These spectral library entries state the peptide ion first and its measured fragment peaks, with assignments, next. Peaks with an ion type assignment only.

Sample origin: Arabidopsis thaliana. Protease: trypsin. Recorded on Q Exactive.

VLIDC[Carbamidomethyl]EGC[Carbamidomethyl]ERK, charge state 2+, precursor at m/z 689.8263
[
<112.0872, 4> (Imm-R-NH3)
<129.1024, 30> (y1-H2O)
<130.0868, 11> (y1-NH3)
<133.0432, 9> (Imm-C(cam))
<147.1127, 21> (y1)
<185.1650, 100> (a2)
<213.1597, 74> (b2)
<303.2144, 11> (y2)
<469.6976, 14> (y7(2+))
<527.2064, 19> (y8(2+))
<583.7506, 15> (y9(2+))
<640.2977, 2> (y10(2+))
<649.3098, 41> (y5)
<778.3508, 17> (y6)
<938.3834, 45> (y7)
<1036.3763, 4> (y8-NH3)
<1053.4069, 73> (y8)
<1166.4882, 51> (y9)
]
Est. probability: 0.99

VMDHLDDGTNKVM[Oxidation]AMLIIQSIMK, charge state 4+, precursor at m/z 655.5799
[
<183.1129, 7> (internal SI-H2O)
<199.1807, 22> (internal LI-CO)
<201.1231, 22> (internal SI)
<203.1205, 14> (a2)
<216.0981, 6> (internal TN)
<219.0791, 6> (internal M[Oxidation]A)
<227.1752, 19> (internal LI)
<242.1502, 26> (internal IQ)
<253.0928, 22> (internal DH)
<278.1534, 36> (y2)
<311.1710, 45> (internal IQS-H2O)
<329.1827, 38> (internal IQS)
<460.2204, 3> (internal QSIM)
<478.2711, 48> (y4)
<483.1993, 25> (b4)
<589.3036, 30> (y5-NH3)
<596.2888, 24> (b5)
<606.3285, 60> (y5)
<711.3110, 12> (b6)
<719.4128, 100> (y6)
<772.3498, 31> (b14(2+))
<826.3456, 17> (b7)
<832.4957, 59> (y7)
<1098.4587, 33> (b10)
]
Est. probability: 0.90
Not ruled out: VMDHLDDGTNKVMAM[Oxidation]LIIQSIMK (confidence 0.10)

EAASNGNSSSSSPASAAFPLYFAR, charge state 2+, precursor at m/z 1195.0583
[
<175.1188, 18> (y1)
<246.1553, 1> (y2)
<556.2863, 7> (y4)
<749.3990, 11> (y6-NH3)
<766.4265, 100> (y6)
<913.4941, 23> (y7)
<984.5296, 19> (y8)
<1055.5648, 12> (y9)
<1056.5649, 14> (y9 M+1)
<1142.5885, 24> (y10)
<1213.6488, 6> (y11)
<1310.6909, 97> (y12)
<1397.7328, 37> (y13)
<1484.7457, 27> (y14)
<1571.7678, 25> (y15)
<1658.8065, 23> (y16)
<1745.8434, 21> (y17)
<1916.9021, 13> (y19)
]
Est. probability: 0.99

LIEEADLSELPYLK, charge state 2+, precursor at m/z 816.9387
[
<129.1024, 24> (y1-H2O)
<130.0863, 10> (y1-NH3)
<136.0757, 26> (Imm-Y)
<147.1131, 17> (y1)
<173.1284, 28> (internal LS-CO)
<183.1129, 4> (internal LS-H2O)
<199.1803, 76> (a2)
<201.1229, 19> (internal LS)
<215.1383, 14> (internal IE-CO)
<227.1754, 35> (b2)
<233.1277, 17> (internal PY-CO)
<241.0807, 10> (internal EE-H2O)
<243.1334, 13> (internal IE)
<259.0919, 8> (internal EE)
<260.1972, 17> (y2)
<261.1232, 26> (internal PY)
<330.1303, 3> (internal EEA)
<330.1648, 10> (internal LSE)
<356.2186, 6> (b3)
<374.2090, 17> (internal LPY)
<423.2623, 3> (y3)
<520.3121, 100> (y4)
<633.3958, 19> (y5)
<849.4695, 21> (y7)
<962.5525, 9> (y8)
<1077.5758, 8> (y9)
<1148.6062, 10> (y10)
<1277.6581, 5> (y11)
<1406.7091, 8> (y12)
]
Est. probability: 0.99